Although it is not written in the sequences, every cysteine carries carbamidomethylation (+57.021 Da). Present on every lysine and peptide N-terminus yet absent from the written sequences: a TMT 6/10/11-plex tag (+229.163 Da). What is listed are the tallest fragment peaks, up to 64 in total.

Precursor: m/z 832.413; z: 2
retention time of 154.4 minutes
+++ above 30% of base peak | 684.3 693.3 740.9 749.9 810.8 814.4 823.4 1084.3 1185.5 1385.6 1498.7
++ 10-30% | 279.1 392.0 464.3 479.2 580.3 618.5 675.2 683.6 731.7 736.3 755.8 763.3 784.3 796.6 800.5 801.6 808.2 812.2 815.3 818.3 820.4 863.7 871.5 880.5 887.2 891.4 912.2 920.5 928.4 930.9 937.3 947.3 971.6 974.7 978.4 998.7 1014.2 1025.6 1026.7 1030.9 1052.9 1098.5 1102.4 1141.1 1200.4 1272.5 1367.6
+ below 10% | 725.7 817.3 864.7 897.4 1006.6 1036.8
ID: SFGGGTGSGFTSLLM(+15.99), probability 0.99
Mods: oxidation on M15
Elemental formula: C70[13C]4H115N16[15N]O24S
Explained intensity: 39%
Cleavages seen: 10 of 14
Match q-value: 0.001
Neutral mass: 1662.811 Da
Peptide ends: one end was not made by the enzyme
Residues whose order the peaks leave open: S1-F2, G3-T6
Interpreted peaks: y2+ = 279.1, y3+ = 392.0, y4+ = 479.2, y5+ = 580.3, y7+ = 784.3, y8+ = 871.5, y9+ = 928.4, y13+ = 1200.4, b2+ = 464.3, b6+ = 736.3, b8+ = 880.5, b9+ = 937.3, b10+ = 1084.3, b11+ = 1185.5, b12+ = 1272.5, b13+ = 1385.6, b14+ = 1498.7, b13-H2O+ = 1367.6, precursor-H2O++ = 823.4

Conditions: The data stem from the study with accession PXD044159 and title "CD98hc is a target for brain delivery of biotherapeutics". Organism of origin: Homo sapiens. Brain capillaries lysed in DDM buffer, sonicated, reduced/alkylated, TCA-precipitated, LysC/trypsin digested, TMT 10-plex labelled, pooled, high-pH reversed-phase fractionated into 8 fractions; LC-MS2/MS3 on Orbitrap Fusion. Digestion protease: trypsin. Acquisition details: instrument Orbitrap Fusion, fragmentation CID. Fragments were measured at unit resolution, so match them within 0.5 m/z.